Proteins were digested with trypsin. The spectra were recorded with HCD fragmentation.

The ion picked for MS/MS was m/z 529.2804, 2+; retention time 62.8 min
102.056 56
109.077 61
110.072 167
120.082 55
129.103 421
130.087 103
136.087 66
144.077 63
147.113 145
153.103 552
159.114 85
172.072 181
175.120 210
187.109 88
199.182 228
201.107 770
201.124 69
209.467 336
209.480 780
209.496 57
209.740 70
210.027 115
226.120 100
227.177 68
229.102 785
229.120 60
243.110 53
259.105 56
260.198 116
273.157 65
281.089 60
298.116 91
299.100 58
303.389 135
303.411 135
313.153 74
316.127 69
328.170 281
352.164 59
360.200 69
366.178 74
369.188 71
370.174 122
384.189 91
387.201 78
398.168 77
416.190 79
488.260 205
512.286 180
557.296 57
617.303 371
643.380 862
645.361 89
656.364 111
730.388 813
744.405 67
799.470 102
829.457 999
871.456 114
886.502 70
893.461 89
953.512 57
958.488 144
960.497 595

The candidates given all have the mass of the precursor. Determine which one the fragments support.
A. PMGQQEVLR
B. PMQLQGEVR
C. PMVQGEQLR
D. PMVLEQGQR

Candidate D, PMVLEQGQR. b and y ion matches: 4 for A, 4 for B, 7 for C and 9 for D.

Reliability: 99%
Identified fragments: y(7)+ = 829.457 | y(6)+ = 730.388 | b(2)+ = 229.102 | a(2)+ = 201.107 | y(8)+ = 960.497 | y(5)+ = 617.303 | b(3)+ = 328.170 | y(1)+ = 175.120 | y(4)+ = 488.260 | y(3)+ = 360.200 | E immonium = 102.056